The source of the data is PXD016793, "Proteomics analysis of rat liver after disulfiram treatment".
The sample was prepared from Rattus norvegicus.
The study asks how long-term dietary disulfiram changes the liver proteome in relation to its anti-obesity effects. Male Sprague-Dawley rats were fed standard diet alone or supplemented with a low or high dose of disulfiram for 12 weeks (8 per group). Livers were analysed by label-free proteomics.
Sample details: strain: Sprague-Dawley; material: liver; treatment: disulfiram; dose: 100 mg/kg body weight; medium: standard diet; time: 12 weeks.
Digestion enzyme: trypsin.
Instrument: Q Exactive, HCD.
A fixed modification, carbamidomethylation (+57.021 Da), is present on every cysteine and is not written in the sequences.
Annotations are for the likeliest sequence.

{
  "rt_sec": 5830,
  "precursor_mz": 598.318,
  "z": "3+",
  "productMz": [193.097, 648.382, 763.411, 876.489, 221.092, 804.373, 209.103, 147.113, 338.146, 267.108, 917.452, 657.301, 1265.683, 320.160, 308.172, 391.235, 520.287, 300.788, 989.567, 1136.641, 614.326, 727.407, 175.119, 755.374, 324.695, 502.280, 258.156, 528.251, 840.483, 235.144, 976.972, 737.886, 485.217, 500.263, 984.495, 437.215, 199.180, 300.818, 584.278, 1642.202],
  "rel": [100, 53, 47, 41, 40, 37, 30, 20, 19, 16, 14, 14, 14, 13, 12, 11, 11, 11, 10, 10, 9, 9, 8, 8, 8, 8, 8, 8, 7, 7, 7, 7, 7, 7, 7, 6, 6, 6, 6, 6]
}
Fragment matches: 147.11 = y1+ +K, 391.24 = y3+ +PF, 648.38 = y5+ +TR, 324.70 = y5++, 763.41 = y6+ +D, 876.49 = y7+ +L, 989.57 = y8+ +I, 1136.64 = y9+ +F, 1265.68 = y10+ +E, 221.09 = b2+ +GY, 320.16 = b3+ +V, 528.25 = b5+ +AH, 657.30 = b6+ +E, 804.37 = b7+ +F, 917.45 = b8+ +I, 193.10 = a2+, 500.26 = a5+, 209.10 = internal AH, 258.16 = internal TR, 267.11 = internal HE, 308.17 = internal VAH, 338.15 = internal AHE, 437.22 = internal VAHE, 485.22 = internal AHEF, 502.28 = internal TRPF
Peptide call: GYVAHEFILDTRPFK [near certain, 99%]
PTMs: none
Theoretical neutral mass: 1791.9308 Da
Share of listed intensity explained: 83%
Bonds covered: 10 of 14
Neutral mass: 1791.932 Da
Stretches of unproven order: G1-Y2, A4-H5, T11-R12, P13-F14